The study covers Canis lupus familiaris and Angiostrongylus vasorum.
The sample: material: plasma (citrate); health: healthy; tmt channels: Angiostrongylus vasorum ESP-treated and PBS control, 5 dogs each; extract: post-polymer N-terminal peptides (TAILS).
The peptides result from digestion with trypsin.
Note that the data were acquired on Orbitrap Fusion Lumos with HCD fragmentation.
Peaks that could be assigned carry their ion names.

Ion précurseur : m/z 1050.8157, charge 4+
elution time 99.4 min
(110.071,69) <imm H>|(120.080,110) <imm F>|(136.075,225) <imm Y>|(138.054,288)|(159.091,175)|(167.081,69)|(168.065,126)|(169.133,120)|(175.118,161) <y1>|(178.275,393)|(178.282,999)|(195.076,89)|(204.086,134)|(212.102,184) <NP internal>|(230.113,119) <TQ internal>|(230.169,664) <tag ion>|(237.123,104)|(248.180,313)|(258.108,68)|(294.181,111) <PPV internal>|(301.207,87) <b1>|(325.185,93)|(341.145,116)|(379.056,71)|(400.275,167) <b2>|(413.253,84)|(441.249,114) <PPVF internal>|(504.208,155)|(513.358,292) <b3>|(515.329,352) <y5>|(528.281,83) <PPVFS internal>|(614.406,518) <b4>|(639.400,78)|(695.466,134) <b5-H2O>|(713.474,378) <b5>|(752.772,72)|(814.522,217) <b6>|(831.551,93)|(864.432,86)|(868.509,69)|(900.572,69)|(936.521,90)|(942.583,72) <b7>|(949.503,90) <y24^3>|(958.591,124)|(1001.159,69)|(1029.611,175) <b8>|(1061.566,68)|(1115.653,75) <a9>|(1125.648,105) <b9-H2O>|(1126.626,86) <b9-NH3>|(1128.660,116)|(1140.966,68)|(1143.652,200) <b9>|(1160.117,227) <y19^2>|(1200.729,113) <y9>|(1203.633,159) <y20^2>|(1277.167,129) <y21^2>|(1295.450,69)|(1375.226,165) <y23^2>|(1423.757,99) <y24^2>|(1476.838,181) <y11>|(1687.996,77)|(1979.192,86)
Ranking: {"(+229.16)-AVITVTQSNPNPPVFSPTSYTGHVFENK(+229.16)VDAGIVR": "firm, 99%"}
Formula: C184[13C]8H301N47[15N]2O56; Error: -2.0 ppm; Explained intensity: 56%; Bonds covered: 18 of 34; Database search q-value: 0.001; Protein: hydroxyisourate hydrolase (LOC489647, A0A8C0MZB2); Neutral mass: 4199.234 Da